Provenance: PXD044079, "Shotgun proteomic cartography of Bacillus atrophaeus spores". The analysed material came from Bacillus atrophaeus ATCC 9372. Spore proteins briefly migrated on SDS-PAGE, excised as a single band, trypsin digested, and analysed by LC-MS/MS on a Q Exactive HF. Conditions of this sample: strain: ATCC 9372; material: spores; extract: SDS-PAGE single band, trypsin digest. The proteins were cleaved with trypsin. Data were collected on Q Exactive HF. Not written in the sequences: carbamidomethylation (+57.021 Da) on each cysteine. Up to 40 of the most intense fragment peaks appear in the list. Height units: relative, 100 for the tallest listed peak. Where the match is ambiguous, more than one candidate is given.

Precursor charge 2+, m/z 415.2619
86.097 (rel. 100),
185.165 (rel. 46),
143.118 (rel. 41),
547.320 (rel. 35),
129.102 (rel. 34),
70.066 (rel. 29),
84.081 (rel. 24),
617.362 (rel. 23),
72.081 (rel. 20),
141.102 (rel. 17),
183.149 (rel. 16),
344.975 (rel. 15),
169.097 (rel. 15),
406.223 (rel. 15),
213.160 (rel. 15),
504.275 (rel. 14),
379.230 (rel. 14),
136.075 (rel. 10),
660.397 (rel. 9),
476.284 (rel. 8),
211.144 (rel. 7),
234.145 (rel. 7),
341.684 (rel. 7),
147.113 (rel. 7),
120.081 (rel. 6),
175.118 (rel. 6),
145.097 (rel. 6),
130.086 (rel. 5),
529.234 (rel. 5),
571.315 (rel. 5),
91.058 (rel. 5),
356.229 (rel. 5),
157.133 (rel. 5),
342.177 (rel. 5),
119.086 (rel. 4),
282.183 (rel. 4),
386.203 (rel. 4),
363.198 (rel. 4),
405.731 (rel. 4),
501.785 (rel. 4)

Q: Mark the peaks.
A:
  72.08 Imm-V
  84.08 Imm-K-NH3
  86.10 Imm-L/I
  129.10 y1-H2O
  130.09 y1-NH3
  147.11 y1
  185.17 a2
  213.16 b2
  234.15 y2
  504.28 y6
  617.36 y7

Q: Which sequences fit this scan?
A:
  IVLGGGVSK, probability 0.98

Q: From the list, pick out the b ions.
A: b2.

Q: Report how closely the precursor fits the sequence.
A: Using the theoretical m/z of 415.2607, one obtains an error of +2.8 ppm.

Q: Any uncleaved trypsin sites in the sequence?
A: None present.